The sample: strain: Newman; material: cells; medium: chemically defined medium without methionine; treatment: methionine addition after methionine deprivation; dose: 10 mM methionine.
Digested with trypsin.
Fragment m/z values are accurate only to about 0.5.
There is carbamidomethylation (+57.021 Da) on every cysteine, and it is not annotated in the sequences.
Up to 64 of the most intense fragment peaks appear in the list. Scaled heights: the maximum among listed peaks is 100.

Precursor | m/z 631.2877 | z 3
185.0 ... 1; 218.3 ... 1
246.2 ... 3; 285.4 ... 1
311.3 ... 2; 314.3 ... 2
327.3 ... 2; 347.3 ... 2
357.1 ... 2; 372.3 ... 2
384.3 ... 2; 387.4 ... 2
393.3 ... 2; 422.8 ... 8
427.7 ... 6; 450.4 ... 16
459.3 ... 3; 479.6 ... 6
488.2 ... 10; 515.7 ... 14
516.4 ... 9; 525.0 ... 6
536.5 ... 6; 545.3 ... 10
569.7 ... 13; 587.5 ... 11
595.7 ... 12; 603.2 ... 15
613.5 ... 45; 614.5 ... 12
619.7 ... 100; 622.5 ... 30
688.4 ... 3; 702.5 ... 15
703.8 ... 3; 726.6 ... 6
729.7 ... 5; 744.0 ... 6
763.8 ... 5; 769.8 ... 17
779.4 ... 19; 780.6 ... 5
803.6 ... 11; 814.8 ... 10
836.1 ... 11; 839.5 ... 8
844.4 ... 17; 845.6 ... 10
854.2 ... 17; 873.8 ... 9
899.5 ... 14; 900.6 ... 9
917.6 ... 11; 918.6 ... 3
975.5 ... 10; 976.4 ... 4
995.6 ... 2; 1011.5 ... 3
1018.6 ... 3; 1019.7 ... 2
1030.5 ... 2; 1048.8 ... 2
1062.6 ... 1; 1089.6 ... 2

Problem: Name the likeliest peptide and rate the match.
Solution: NAEHNYDMNTDELVVK
How sure: secure, 99%

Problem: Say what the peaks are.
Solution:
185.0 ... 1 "n/a"; 218.3 ... 1 "n/a"
246.2 ... 3 "y2"; 285.4 ... 1 "n/a"
311.3 ... 2 "n/a"; 314.3 ... 2 "n/a"
327.3 ... 2 "n/a"; 347.3 ... 2 "n/a"
357.1 ... 2 "n/a"; 372.3 ... 2 "n/a"
384.3 ... 2 "n/a"; 387.4 ... 2 "n/a"
393.3 ... 2 "n/a"; 422.8 ... 8 "b7²⁺"
427.7 ... 6 "n/a"; 450.4 ... 16 "y8-H2O²⁺"
459.3 ... 3 "y8²⁺"; 479.6 ... 6 "n/a"
488.2 ... 10 "b8²⁺"; 515.7 ... 14 "n/a"
516.4 ... 9 "n/a"; 525.0 ... 6 "y9²⁺"
536.5 ... 6 "n/a"; 545.3 ... 10 "b9²⁺"
569.7 ... 13 "y14³⁺"; 587.5 ... 11 "y5"
595.7 ... 12 "b10²⁺"; 603.2 ... 15 "n/a"
613.5 ... 45 "n/a"; 614.5 ... 12 "n/a"
619.7 ... 100 "n/a"; 622.5 ... 30 "n/a"
688.4 ... 3 "n/a"; 702.5 ... 15 "y6"
703.8 ... 3 "n/a"; 726.6 ... 6 "n/a"
729.7 ... 5 "n/a"; 744.0 ... 6 "n/a"
763.8 ... 5 "n/a"; 769.8 ... 17 "n/a"
779.4 ... 19 "n/a"; 780.6 ... 5 "n/a"
803.6 ... 11 "y7"; 814.8 ... 10 "n/a"
836.1 ... 11 "n/a"; 839.5 ... 8 "n/a"
844.4 ... 17 "b7"; 845.6 ... 10 "n/a"
854.2 ... 17 "y14²⁺"; 873.8 ... 9 "b15²⁺"
899.5 ... 14 "y8-H2O"; 900.6 ... 9 "y8-H2O isotope"
917.6 ... 11 "y8"; 918.6 ... 3 "y8 isotope"
975.5 ... 10 "b8"; 976.4 ... 4 "b8 isotope"
995.6 ... 2 "n/a"; 1011.5 ... 3 "n/a"
1018.6 ... 3 "n/a"; 1019.7 ... 2 "n/a"
1030.5 ... 2 "n/a"; 1048.8 ... 2 "y9"
1062.6 ... 1 "n/a"; 1089.6 ... 2 "b9"

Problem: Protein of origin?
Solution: Large ribosomal subunit protein uL22 (rplV, A6QJ87), residues 57 to 72.

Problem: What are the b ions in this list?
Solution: b7, b8, b9, b10 and b15.